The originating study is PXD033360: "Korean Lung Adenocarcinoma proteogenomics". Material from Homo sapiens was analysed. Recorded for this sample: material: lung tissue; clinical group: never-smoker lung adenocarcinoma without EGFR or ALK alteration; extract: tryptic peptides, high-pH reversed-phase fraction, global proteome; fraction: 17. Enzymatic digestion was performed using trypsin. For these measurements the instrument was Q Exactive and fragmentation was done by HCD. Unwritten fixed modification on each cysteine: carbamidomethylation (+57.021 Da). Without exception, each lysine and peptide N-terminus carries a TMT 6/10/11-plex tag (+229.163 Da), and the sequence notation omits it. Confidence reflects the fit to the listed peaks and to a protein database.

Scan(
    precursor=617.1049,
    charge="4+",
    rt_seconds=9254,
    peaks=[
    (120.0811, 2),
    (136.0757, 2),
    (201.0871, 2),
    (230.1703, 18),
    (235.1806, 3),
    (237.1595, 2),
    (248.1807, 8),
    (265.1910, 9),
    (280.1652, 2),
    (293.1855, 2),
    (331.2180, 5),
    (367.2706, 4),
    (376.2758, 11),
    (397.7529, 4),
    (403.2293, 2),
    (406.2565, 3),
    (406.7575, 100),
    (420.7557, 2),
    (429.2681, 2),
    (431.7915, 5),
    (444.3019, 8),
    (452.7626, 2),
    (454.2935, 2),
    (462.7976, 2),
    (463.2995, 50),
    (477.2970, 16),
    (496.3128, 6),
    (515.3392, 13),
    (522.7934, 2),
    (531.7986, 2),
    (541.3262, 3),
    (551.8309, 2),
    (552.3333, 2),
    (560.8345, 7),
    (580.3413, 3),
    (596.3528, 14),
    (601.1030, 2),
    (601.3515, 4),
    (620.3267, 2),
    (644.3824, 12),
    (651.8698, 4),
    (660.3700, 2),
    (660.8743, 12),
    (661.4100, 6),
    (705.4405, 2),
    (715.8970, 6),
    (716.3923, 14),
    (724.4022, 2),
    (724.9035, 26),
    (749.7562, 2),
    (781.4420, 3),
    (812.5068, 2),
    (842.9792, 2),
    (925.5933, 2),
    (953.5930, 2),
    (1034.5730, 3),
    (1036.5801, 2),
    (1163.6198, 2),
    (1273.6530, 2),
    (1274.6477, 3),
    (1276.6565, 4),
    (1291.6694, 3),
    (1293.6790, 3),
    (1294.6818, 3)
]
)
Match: TLAEM(ox)LLQEAEEEKK
Confidence: strong, 90%
Mods: oxidation on M5
Chemical formula: C99[13C]12H188N21[15N]3O35S
Calculated mass: 2464.3703 Da
Mass error: +8.2 ppm
Backbone bonds with an ion: 13 of 14
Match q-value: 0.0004
Taxon: Homo sapiens
Measured neutral mass: 2464.390 Da
Marked peaks:
230.17 → whole tag
331.22 → b1
367.27 → y2^2+
376.28 → y1
431.79 → y3^2+
444.30 → b2
496.31 → y4^2+
515.34 → b3
551.83 → y5-18^2+
552.33 → y5-18^2+ isotope
560.83 → y5^2+
596.35 → y6^2+
601.10 → p-64^4+
601.35 → p-64^4+ isotope
644.38 → b4
651.87 → y7-18^2+
660.87 → y7^2+
715.90 → y8-18^2+
716.39 → y8-17^2+
724.90 → y8^2+
781.44 → y9^2+
953.59 → b7-64